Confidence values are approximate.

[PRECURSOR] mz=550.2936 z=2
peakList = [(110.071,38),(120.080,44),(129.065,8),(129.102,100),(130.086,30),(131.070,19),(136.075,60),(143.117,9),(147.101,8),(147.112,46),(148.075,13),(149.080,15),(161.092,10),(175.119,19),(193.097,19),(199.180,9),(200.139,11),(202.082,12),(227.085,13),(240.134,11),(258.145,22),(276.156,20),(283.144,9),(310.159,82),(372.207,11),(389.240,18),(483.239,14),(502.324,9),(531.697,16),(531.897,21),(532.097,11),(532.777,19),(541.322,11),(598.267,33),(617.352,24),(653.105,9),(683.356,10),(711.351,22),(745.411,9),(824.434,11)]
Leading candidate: K[Biotin]QDILEK
Certainty: 0.90
Formula: C48H82N12O15S
Precursor error: -1.5 ppm
Backbone bonds with an ion: 6 of 6
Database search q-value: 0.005
Neutral mass: 1098.573 Da
What each peak is:
* 129.10 = y1-H2O
* 130.09 = y1-NH3
* 147.11 = y1
* 258.15 = y2-H2O
* 276.16 = y2
* 389.24 = y3
* 483.24 = b2
* 502.32 = y4
* 598.27 = b3
* 617.35 = y5
* 683.36 = a4
* 711.35 = b4
* 745.41 = y6
* 824.43 = b5

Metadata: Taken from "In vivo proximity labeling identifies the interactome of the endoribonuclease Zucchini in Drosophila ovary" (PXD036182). The specimen is from Drosophila melanogaster. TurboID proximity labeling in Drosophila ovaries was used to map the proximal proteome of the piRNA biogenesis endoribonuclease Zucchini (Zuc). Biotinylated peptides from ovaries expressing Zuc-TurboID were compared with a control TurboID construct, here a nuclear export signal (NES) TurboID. Sample conditions: material: ovary; genotype: transgenic Zucchini-TurboID; treatment: bait: Zucchini-TurboID; extract: streptavidin-enriched biotinylated peptides. Protease: trypsin. Mass spectrometer Orbitrap Eclipse, fragmentation HCD.